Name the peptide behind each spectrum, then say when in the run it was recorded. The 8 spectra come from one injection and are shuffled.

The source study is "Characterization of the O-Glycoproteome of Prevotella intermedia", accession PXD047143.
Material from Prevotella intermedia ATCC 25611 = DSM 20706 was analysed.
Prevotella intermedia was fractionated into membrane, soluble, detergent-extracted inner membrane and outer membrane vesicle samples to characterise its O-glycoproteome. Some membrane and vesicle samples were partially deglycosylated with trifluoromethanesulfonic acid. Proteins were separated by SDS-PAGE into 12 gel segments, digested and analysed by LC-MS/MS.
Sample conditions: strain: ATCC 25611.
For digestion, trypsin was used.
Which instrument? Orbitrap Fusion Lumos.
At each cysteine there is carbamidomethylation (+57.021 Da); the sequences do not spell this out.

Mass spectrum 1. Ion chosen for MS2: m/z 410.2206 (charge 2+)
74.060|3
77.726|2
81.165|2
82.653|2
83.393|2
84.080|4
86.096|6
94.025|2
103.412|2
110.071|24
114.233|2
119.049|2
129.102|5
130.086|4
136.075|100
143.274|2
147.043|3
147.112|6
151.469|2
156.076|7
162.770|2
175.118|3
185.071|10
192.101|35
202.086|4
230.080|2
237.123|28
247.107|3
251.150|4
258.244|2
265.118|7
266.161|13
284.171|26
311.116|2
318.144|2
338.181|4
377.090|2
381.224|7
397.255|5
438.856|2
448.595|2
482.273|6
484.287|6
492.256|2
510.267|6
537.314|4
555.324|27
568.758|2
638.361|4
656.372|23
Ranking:
1. YTASLHK, 99%
Fragment annotation: 136.08 is imm. Y, 237.12 is a2+, 555.32 is y5+, 284.17 is y2+, 110.07 is imm. H, 656.37 is y6+, 266.16 is y2-H2O+, 265.12 is b2+, 86.10 is imm. L/I, 484.29 is y4+, 147.11 is y1+, 397.26 is y3+, 129.10 is y1-H2O+, 130.09 is y1-NH3+, 338.18 is internal SLH, 251.15 is internal LH, 638.36 is y6-H2O+, 537.31 is y5-H2O+, 84.08 is imm. K-NH3, 74.06 is imm. T, 247.11 is b2-H2O+, 318.14 is b3-H2O+
Recorded at 19.6 min

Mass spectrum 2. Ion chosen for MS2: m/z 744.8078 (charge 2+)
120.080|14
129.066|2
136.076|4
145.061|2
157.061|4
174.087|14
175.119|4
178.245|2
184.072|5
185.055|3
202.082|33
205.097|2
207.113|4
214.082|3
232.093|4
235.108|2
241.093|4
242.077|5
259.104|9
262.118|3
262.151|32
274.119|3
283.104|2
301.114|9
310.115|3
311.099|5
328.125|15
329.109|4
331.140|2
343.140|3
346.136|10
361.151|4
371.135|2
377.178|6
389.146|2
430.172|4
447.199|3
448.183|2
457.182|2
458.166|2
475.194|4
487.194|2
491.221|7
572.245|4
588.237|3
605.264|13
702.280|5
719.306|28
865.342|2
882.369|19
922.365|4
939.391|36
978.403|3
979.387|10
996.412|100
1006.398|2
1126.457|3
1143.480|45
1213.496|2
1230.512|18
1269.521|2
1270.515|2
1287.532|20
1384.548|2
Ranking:
1. NSGSFGGYNNNDSR, 99%
Fragment annotation: 996.41 is y9+, 1143.48 is y10+, 939.39 is y8+, 202.08 is b2+, 262.15 is y2+, 719.31 is y6+, 1287.53 is y12+, 882.37 is y7+, 1230.51 is y11+, 328.13 is b4-H2O+, 120.08 is imm. F, 174.09 is a2+, 605.26 is y5+, 979.39 is y9-NH3+, 346.14 is b4+, 259.10 is b3+, 491.22 is y4+, 377.18 is y3+, 242.08 is b3-NH3+, 702.28 is y6-NH3+, 184.07 is b2-H2O+, 241.09 is b3-H2O+, 329.11 is b4-NH3+, 207.11 is internal SF-CO, 475.19 is b5-H2O+, 136.08 is imm. Y, 572.25 is y10++, 175.12 is y1+, 922.37 is y8-NH3+, 232.09 is internal SGS, 214.08 is internal SGS-H2O, 1126.46 is y10-NH3+, 185.06 is b2-NH3+, 262.12 is internal FGG, 588.24 is y5-NH3+, 978.40 is y9-H2O+, 145.06 is internal SG, 1270.52 is y12-NH3+, 458.17 is internal NNND, 1213.50 is y11-NH3+, 235.11 is internal SF, 1269.52 is y12-H2O+, 205.10 is internal FG, 865.34 is y7-NH3+
Recorded at 23.4 min

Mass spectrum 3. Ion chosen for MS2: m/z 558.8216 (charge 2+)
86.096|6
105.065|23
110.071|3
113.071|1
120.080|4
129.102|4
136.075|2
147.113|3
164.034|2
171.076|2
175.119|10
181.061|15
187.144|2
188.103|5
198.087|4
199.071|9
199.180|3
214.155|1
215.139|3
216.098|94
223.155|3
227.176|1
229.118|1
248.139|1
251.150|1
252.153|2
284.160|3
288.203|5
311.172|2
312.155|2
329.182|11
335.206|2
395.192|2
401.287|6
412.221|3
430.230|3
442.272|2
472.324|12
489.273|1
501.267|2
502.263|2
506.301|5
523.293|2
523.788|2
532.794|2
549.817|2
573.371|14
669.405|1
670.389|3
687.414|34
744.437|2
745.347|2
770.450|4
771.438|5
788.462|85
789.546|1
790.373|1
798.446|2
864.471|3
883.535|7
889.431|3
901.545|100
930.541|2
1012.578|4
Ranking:
1. SQLTNTALLR, 99%
Fragment annotation: 901.55 is y8+, 216.10 is b2+, 788.46 is y7+, 687.41 is y6+, 573.37 is y5+, 472.32 is y4+, 329.18 is b3+, 175.12 is y1+, 199.07 is b2-NH3+, 883.54 is y8-H2O+, 86.10 is imm. L/I, 401.29 is y3+, 771.44 is y7-NH3+, 288.20 is y2+, 188.10 is a2+, 506.30 is y9-H2O++, 1012.58 is y9-NH3+, 770.45 is y7-H2O+, 198.09 is b2-H2O+, 670.39 is y6-NH3+, 215.14 is internal LT, 199.18 is internal LL-CO, 430.23 is b4+, 412.22 is b4-H2O+, 312.16 is b3-NH3+, 442.27 is y8-H2O++, 311.17 is b3-H2O+, 335.21 is y6-H2O++, 187.14 is internal LT-CO, 549.82 is parent-H2O++, 669.41 is y6-H2O+, 227.18 is internal LL
Recorded at 32.9 min

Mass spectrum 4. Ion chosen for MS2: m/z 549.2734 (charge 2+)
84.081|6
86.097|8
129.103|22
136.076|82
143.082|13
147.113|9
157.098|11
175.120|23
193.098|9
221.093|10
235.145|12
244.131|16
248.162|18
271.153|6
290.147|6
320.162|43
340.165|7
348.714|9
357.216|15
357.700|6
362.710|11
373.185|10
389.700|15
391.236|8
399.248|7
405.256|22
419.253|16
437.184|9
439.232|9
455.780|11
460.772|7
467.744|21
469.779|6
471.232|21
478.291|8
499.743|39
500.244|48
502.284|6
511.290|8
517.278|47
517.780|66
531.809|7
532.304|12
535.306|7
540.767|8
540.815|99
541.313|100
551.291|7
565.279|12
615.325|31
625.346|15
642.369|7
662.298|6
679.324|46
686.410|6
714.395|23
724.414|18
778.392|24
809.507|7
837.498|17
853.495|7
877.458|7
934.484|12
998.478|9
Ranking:
1. VGYVNKM(+15.99)DR, 99%
Fragment annotation: 136.08 is imm. Y, 500.24 is y8++ 13C, 517.28 is parent-CH4SO++, 679.32 is y5+, 320.16 is b3+, 499.74 is y8++, 615.33 is y5-CH4SO+, 778.39 is y6+, 175.12 is y1+, 714.40 is y6-CH4SO+, 129.10 is a2+, 471.23 is y7++, 467.74 is y8-CH4SO++, 389.70 is y6++, 565.28 is y4+, 934.48 is y8-CH4SO+, 157.10 is b2+, 373.19 is y3-CH4SO+, 437.18 is y3+, 998.48 is y8+, 439.23 is y7-CH4SO++, 540.77 is parent-NH3++, 340.17 is y5++, 877.46 is y7-CH4SO+, 84.08 is imm. K-NH3, 290.15 is y2+, 662.30 is y5-NH3+, 357.70 is y6-CH4SO++
Recorded at 18.3 min

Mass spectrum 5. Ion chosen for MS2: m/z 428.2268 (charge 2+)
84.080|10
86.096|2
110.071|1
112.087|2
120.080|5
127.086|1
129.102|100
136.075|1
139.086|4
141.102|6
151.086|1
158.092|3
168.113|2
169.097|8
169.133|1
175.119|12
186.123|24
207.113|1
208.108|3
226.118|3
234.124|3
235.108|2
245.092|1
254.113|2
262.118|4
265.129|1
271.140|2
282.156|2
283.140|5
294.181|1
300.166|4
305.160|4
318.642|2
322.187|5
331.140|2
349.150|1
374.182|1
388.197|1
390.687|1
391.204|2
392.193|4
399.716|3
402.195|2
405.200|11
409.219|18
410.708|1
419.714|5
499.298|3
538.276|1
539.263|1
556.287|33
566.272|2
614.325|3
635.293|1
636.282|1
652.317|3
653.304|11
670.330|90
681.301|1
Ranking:
1. GKNFSFR, 99%
Fragment annotation: 670.33 is y5+, 556.29 is y4+, 186.12 is b2+, 409.22 is y3+, 175.12 is y1+, 653.30 is y5-NH3+, 84.08 is imm. K-NH3, 169.10 is b2-NH3+, 419.71 is parent-NH3++, 120.08 is imm. F, 283.14 is b3-NH3+, 322.19 is y2+, 305.16 is y2-NH3+, 392.19 is y3-NH3+, 262.12 is internal NF, 300.17 is b3+, 158.09 is y1-NH3+, 399.72 is y6++, 652.32 is y5-H2O+, 234.12 is internal NF-CO, 168.11 is b2-H2O+, 235.11 is internal FS, 331.14 is internal NFS-H2O, 282.16 is b3-H2O+, 112.09 is imm. R-NH3, 539.26 is y4-NH3+, 538.28 is y4-H2O+, 207.11 is internal FS-CO, 349.15 is internal NFS
Recorded at 23.0 min

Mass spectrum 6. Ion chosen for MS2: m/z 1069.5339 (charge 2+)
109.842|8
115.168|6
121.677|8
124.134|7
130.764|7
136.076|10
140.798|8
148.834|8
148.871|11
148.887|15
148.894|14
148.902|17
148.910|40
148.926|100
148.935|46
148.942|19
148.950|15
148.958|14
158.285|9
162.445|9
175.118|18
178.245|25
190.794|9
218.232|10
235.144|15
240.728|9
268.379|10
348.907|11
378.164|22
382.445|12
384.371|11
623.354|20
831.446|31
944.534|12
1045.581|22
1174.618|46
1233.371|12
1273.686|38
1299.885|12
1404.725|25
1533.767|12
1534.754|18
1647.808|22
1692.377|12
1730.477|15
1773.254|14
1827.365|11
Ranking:
1. YVDLNEMVETIAHSFTLR, 99%
Fragment annotation: 1174.62 is y10+, 1273.69 is y11+, 831.45 is y7+, 1404.73 is y12+, 1647.81 is y14+, 1045.58 is y9+, 378.16 is b3+, 623.35 is y5+, 175.12 is y1+, 235.14 is a2+, 1533.77 is y13+, 944.53 is y8+, 136.08 is imm. Y
Recorded at 63.2 min

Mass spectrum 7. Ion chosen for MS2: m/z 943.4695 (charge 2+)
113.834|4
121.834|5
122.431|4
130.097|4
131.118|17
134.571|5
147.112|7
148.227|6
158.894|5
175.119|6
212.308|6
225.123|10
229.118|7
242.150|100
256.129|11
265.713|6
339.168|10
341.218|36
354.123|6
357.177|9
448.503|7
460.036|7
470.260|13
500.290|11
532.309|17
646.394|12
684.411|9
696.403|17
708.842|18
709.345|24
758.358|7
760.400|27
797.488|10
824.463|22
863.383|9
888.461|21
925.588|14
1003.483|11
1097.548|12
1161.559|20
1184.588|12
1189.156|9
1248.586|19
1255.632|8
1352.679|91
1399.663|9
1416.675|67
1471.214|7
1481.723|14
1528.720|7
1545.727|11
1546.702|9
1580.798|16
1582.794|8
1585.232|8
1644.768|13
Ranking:
1. LQVEPASGTDQPVM(+15.99)LER, 99%
Fragment annotation: 242.15 is b2+, 1352.68 is y13-CH4SO+, 1416.68 is y13+, 341.22 is b3+, 760.40 is y6+, 709.35 is y13++ 13C, 824.46 is y7-CH4SO+, 888.46 is y7+, 1161.56 is y10+, 1248.59 is y11+, 708.84 is y13++, 696.40 is y6-CH4SO+, 1580.80 is y15-CH4SO+, 1481.72 is y14-CH4SO+, 470.26 is b4+, 1644.77 is y15+, 1184.59 is y11-CH4SO+, 1003.48 is y8+, 1545.73 is y14+, 256.13 is internal PAS, 339.17 is internal QVE-H2O, 225.12 is b2-NH3+, 357.18 is internal QVE, 1399.66 is y13-NH3+, 1582.79 is b15+, 1255.63 is y12-CH4SO+, 229.12 is internal VE, 175.12 is y1+
Recorded at 36.3 min

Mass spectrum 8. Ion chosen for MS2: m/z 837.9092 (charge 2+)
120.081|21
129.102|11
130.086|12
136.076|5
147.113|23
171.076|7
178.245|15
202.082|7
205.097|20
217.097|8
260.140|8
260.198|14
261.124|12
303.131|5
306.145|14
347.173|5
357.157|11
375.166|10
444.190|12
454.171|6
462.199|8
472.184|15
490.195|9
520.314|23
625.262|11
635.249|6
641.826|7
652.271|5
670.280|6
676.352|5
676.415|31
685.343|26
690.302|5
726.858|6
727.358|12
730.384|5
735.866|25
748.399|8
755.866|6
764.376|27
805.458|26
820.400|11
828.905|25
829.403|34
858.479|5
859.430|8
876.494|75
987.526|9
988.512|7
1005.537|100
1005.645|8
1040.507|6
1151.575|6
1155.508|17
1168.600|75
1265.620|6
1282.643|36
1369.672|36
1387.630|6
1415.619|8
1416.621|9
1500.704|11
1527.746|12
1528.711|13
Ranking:
1. FGTSNYEAERPYLK, 99%
Fragment annotation: 1005.54 is y8+, 876.49 is y7+, 1168.60 is y9+, 1282.64 is y10+, 1369.67 is y11+, 829.40 is parent-NH3++, 676.42 is y5+, 764.38 is y13++, 685.34 is y11++, 805.46 is y6+, 828.91 is parent-H2O++, 735.87 is y12++, 520.31 is y4+, 147.11 is y1+, 120.08 is imm. F, 205.10 is b2+, 1155.51 is b10+, 260.20 is y2+, 306.15 is b3+, 1528.71 is b13+, 261.12 is internal PY, 130.09 is y1-NH3+, 727.36 is y12-NH3++, 1527.75 is y13+, 129.10 is y1-H2O+, 1500.70 is a13+, 375.17 is b4-H2O+, 490.20 is b5-NH3+, 1416.62 is b12+ 13C, 987.53 is y8-H2O+, 1415.62 is b12+, 202.08 is internal SN, 641.83 is y10++, 988.51 is y8-NH3+, 1265.62 is y10-NH3+, 726.86 is y12-H2O++, 670.28 is b6+, 1387.63 is a12+, 1151.58 is y9-NH3+, 136.08 is imm. Y, 652.27 is b6-H2O+, 858.48 is y7-H2O+, 303.13 is internal TSN
Recorded at 30.2 min